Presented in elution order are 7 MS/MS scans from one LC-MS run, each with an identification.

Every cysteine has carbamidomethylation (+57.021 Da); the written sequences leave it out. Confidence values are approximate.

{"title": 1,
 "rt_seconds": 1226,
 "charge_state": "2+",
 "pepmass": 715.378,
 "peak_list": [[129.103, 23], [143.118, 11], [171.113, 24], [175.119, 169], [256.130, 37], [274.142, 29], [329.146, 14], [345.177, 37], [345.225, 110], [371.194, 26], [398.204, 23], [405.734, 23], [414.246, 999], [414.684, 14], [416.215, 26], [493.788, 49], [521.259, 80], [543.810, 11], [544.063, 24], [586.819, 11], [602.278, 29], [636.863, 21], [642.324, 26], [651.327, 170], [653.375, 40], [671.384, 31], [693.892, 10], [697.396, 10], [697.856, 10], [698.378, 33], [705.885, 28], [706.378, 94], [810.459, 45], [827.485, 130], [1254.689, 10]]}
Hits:
1) SSVAAADPGVVSGRR with an M+1 precursor (fairly confident)
Mods: none
Measured neutral mass: 1428.741 Da (M+1 peak)
Residues whose order the peaks leave open: A6-D7, P8-R14
Peaks accounted for: internal VA-CO 143.118, internal VA 171.113, y1 175.119, b3-H2O 256.130, b3 274.142, internal AAAD 329.146, b4 345.177, b5-H2O 398.204, y8-NH3++ 405.734, y8++ 414.246, b5 416.215, b7 602.278, y8-NH3 810.459, y8 827.485, y13 1254.689

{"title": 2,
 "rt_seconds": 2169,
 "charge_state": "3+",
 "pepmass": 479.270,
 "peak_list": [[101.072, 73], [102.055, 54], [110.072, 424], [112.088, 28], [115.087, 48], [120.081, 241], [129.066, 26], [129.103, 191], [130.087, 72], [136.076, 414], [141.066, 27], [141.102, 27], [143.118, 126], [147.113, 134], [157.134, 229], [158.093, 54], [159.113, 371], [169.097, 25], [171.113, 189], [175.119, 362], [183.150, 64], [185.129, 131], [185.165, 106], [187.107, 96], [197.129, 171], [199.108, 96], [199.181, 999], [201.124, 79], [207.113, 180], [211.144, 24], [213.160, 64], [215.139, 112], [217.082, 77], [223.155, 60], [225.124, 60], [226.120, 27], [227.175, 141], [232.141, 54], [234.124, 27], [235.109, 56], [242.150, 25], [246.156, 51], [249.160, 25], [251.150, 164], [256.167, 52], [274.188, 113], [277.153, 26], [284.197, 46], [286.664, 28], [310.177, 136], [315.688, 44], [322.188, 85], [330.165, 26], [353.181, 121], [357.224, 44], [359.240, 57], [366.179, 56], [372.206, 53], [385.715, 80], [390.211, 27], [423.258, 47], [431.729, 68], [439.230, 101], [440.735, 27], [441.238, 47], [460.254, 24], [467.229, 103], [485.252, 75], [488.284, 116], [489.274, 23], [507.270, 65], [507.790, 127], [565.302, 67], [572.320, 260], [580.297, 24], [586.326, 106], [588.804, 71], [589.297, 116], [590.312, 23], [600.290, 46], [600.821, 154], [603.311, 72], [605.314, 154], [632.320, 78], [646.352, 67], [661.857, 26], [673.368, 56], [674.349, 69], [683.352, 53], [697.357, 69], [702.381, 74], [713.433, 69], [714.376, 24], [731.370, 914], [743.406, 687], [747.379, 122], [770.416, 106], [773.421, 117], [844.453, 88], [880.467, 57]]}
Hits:
1) LLSELHPGTLAER (confident)
Mods: none
Measured neutral mass: 1434.788 Da
Residues whose order the peaks leave open: S3-L5, G8-T9, L10-E12
Peaks accounted for: immonium E 102.055, immonium H 110.072, immonium R-NH3 112.088, y1-NH3 158.093, y1 175.119, a2 199.181, b2 227.175, internal LSE 330.165, y7++ 372.206, y8-H2O++ 431.729, y8++ 440.735, y4 488.284, y11++ 605.314, y6 646.352, y12++ 661.857, y7 743.406, y8 880.467

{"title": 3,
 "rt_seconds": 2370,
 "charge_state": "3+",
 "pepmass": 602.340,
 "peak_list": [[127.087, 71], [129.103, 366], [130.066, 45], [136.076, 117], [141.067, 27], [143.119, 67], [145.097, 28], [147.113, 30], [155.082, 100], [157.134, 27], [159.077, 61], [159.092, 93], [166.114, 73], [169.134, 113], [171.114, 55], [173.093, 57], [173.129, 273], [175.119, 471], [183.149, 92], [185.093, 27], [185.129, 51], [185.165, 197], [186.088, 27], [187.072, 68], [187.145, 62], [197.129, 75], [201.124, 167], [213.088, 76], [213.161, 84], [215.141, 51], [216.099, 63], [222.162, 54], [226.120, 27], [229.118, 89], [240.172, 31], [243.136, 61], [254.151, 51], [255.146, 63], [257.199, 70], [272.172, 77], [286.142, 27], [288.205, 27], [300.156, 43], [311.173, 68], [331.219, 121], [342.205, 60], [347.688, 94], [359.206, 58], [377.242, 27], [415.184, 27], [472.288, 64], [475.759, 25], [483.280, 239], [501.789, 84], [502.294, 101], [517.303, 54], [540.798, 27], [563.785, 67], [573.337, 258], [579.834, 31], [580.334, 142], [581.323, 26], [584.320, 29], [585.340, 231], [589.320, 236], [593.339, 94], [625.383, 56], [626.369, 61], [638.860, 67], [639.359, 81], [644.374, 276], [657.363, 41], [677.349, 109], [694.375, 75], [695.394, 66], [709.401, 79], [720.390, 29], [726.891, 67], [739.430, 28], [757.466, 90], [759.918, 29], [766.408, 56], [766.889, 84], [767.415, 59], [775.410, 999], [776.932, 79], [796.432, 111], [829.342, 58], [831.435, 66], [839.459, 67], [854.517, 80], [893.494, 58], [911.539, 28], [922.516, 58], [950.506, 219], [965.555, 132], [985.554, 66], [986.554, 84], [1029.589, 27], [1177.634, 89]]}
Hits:
1) LVDRPAGPSGPLATLSPR with an M+1 precursor (confident)
Mods: none
Measured neutral mass: 1803.998 Da (M+1 peak)
Residues whose order the peaks leave open: L1-V2, D3-G7, P8-S9
Peaks accounted for: y1 175.119, a2 185.165, b2 213.161, internal PAG 226.120, y2-NH3 255.146, y2 272.172, y3 359.206, y4 472.288, b10++ 475.759, y5 573.337, y6-H2O 626.369, y6 644.374, b7 709.401, y7 757.466, y16++ 796.432, y8 854.517, b9 893.494, y9 911.539, a10 922.516, b10 950.506

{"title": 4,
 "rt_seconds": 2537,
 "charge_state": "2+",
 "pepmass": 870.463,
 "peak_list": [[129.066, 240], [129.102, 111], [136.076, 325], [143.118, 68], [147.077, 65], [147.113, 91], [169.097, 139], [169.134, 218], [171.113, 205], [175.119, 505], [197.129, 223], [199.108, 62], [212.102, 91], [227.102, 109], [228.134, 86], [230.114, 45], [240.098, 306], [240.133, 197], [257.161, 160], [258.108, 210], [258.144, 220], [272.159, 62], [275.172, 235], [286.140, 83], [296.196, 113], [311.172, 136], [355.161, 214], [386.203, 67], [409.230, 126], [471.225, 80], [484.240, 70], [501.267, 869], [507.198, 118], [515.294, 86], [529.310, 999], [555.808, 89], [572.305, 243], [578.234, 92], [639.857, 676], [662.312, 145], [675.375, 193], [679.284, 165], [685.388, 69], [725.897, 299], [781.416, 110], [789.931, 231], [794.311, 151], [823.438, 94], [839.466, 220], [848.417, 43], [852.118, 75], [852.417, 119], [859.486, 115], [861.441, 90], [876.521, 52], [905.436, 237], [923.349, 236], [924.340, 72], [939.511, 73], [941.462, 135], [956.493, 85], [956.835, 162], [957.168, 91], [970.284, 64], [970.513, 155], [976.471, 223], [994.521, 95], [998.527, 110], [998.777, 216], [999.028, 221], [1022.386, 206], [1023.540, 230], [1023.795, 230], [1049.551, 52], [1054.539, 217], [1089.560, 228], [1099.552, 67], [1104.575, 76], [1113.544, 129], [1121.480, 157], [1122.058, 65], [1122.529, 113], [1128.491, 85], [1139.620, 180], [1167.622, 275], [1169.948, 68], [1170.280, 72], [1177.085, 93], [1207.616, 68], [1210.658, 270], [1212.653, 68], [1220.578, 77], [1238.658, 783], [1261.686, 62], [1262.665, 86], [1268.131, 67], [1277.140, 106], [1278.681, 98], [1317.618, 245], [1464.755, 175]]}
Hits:
1) AREIMGPDALLAPEQK with an M+1 precursor (fairly confident)
Mods: none
Measured neutral mass: 1738.911 Da (M+1 peak)
Residues whose order the peaks leave open: A1-A9, P13-E14
Peaks accounted for: y1-H2O 129.102, y1 147.113, y2-H2O 257.161, y2-NH3 258.144, y2 275.172, internal PEQ 355.161, y3-H2O 386.203, b9++ 471.225, y4-NH3 484.240, y4 501.267, y5 572.305, y6 685.388, precursor-NH3++ 861.441, b9 941.462, b10 1054.539, a11 1139.620, b11 1167.622, a12 1210.658, b12 1238.658, b14 1464.755

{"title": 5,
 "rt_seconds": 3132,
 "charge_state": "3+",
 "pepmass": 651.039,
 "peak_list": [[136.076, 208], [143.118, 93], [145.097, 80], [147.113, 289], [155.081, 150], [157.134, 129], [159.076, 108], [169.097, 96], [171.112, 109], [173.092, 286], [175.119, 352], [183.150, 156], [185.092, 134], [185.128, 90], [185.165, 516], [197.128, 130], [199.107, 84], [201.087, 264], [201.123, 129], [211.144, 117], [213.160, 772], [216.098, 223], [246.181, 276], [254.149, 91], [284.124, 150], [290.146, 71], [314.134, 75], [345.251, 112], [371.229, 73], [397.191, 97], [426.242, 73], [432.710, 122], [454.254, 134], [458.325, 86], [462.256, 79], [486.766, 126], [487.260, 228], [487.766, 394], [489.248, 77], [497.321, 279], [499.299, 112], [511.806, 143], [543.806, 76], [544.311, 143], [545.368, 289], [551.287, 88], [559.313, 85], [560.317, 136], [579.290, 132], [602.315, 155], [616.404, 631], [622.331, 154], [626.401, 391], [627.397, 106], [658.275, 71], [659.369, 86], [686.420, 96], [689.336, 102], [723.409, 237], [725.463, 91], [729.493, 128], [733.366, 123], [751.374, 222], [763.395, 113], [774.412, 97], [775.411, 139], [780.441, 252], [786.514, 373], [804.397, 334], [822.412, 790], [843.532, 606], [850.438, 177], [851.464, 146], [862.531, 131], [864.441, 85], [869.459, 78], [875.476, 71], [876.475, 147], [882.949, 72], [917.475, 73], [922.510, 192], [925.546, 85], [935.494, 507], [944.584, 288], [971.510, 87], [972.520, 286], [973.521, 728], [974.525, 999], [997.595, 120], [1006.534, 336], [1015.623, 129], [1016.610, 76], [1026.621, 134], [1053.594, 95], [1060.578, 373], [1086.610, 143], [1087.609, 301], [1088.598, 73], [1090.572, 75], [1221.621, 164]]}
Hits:
1) AELGAHATAIATGGLASLVVK with an M+1 precursor (confident)
Mods: none
Measured neutral mass: 1950.095 Da (M+1 peak)
Residues whose order the peaks leave open: A1-E2, L3-H6, A7-T8, S17-L18
Peaks accounted for: y1 147.113, a2 173.092, b2 201.087, internal TGG 216.098, y2 246.181, b6++ 290.146, y3 345.251, internal ASLV 371.229, y5 545.368, b6 579.290, b14-H2O++ 602.315, y6 616.404, y15++ 686.420, y7 729.493, b8-H2O 733.366, b8 751.374, y8 786.514, b9-H2O 804.397, b9 822.412, y9 843.532, b10 935.494, y10 944.584, b11 1006.534, y11 1015.623, b14 1221.621

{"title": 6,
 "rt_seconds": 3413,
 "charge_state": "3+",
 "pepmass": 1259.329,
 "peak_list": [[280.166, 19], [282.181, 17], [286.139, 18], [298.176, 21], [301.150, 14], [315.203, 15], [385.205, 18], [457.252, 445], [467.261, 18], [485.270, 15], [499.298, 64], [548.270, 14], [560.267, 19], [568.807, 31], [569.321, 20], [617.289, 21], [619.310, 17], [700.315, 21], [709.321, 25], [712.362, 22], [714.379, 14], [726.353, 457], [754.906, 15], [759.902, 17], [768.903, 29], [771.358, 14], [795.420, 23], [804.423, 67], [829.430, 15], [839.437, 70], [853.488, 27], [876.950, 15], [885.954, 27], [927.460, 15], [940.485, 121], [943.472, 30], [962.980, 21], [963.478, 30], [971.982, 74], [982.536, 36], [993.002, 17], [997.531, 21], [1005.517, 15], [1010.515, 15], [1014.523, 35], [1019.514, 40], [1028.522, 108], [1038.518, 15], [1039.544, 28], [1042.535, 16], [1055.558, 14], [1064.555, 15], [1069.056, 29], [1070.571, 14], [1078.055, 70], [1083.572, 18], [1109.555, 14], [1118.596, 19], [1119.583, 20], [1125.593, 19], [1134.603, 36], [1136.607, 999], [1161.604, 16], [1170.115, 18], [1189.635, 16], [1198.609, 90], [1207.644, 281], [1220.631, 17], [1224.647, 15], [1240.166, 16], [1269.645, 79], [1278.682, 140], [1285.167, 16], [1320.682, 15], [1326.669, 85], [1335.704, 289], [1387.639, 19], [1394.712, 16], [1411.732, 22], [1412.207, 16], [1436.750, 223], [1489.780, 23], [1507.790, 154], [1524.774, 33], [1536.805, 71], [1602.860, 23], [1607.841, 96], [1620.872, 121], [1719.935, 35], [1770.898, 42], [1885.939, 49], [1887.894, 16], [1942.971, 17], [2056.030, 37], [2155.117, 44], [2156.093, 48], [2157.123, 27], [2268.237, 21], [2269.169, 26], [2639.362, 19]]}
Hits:
1) ATGLRPGTVETDAGPLAYDGLVLATGAAPVTLPGDGPQR with an M+1 precursor (confident)
Mods: none
Measured neutral mass: 3774.965 Da (M+1 peak)
Residues whose order the peaks leave open: A1-R5, P6-V9, P33-D35, G36-R39
Peaks accounted for: internal PVT-H2O 280.166, internal PLA 282.181, internal DGL 286.139, internal PVT 298.176, internal ATGA 301.150, internal DGLV 385.205, y4 457.252, b5 499.298, y11++ 568.807, internal PLAYDG 617.289, y7-NH3 709.321, b15++ 712.362, y7 726.353, b16-H2O++ 759.902, b16++ 768.903, b17-H2O++ 795.420, b17++ 804.423, y8 839.437, b9 853.488, b18-H2O++ 876.950, b18++ 885.954, y9 940.485, b19++ 943.472, b20-H2O++ 962.980, b20-H2O++ isotope 963.478, b20++ 971.982, b10 982.536, b21-H2O++ 1019.514, b21++ 1028.522, y10 1039.544, b22-H2O++ 1069.056, b22++ 1078.055, b11 1083.572, y11-H2O 1118.596, y11-NH3 1119.583, b23-H2O++ 1125.593, b23++ 1134.603, y11 1136.607, b24-NH3++ 1161.604, b24++ 1170.115, y12-H2O 1189.635, b12 1198.609, y12 1207.644, b25++ 1220.631, b13 1269.645, y13 1278.682, b14 1326.669, y14 1335.704, y15 1436.750, y16-H2O 1489.780, y16 1507.790, b16 1536.805, y17-H2O 1602.860, b17 1607.841, y17 1620.872, y18 1719.935, b18 1770.898, b19 1885.939, b21 2056.030, b22 2155.117, b28 2639.362

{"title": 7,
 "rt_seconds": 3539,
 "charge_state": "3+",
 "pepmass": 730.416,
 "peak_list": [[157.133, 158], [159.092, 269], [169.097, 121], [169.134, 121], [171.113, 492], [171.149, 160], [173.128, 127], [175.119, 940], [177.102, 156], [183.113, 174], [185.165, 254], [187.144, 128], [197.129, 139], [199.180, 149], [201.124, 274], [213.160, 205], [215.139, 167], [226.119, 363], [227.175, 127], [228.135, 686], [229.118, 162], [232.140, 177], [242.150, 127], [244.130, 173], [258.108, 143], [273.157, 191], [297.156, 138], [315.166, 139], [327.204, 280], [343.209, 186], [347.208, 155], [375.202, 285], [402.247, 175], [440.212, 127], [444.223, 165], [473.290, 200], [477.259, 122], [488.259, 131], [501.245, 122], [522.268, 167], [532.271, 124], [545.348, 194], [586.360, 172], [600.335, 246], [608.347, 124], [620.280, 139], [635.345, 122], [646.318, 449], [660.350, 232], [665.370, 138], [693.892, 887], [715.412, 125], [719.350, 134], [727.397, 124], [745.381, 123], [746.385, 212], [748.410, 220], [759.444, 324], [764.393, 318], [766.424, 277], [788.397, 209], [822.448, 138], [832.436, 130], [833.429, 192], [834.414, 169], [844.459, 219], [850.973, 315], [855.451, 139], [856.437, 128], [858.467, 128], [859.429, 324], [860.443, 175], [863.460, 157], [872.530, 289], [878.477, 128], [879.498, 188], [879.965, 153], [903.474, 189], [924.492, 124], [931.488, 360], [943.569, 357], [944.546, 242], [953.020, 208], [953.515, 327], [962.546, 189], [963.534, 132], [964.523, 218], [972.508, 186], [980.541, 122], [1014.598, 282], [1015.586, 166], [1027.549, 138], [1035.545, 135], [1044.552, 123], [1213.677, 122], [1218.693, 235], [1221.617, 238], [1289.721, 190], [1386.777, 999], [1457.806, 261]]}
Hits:
1) IGIGFGSVAPAGFAALVDRLEK with an M+1 precursor (fairly confident)
Mods: none
Measured neutral mass: 2188.226 Da (M+1 peak)
Residues whose order the peaks leave open: I1-G2, S7-V8, V17-D18, R19-K22
Peaks accounted for: b2 171.113, internal PAG 226.119, internal GIG 228.135, internal GSV 244.130, internal APAG 297.156, internal GSVA 315.166, internal GIGF 375.202, internal PAGFA 444.223, y4 545.348, y13++ 693.892, y6 759.444, y16++ 822.448, y17++ 850.973, y7 872.530, y18++ 924.492, y8 943.569, y19++ 953.020, y19++ isotope 953.515, y9 1014.598, b12 1027.549, y11 1218.693, y12 1289.721, y13 1386.777, y14 1457.806

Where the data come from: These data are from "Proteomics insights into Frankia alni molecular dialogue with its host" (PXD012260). Taxonomy: Frankia alni ACN14a. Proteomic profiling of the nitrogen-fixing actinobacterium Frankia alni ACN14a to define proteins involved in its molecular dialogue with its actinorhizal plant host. Sample conditions: strain: ACN14a. The peptides come from proteins digested with trypsin. Run on Q Exactive.